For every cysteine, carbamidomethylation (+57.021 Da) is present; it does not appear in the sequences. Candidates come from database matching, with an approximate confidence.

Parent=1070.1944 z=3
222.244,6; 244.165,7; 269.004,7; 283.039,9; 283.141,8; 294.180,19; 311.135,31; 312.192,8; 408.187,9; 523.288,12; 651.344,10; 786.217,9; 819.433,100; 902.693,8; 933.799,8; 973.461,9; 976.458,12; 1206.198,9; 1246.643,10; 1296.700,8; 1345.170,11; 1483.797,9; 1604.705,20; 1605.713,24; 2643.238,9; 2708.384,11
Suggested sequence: (-17.03)-QAGAPLTVETTHHYLSLCAENIPAGATQFK
Confidence in the match: 60%
Lower-ranked matches: anything else - 40%
Neutral mass: 3207.561 Da
Fragment assignments:
294.180,y2
523.288,y4
651.344,y6
819.433,y8
1246.643,y12
311.135,b4
408.187,b5
973.461,b18-NH3^2+
283.141,a4
312.192,internal PLT

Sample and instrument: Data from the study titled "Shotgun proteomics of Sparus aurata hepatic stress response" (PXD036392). This one is from Sparus aurata. The sample: material: liver; trial: net handling; time: 45 days. Enzymatic digestion was performed using trypsin. Instrument used: Q Exactive.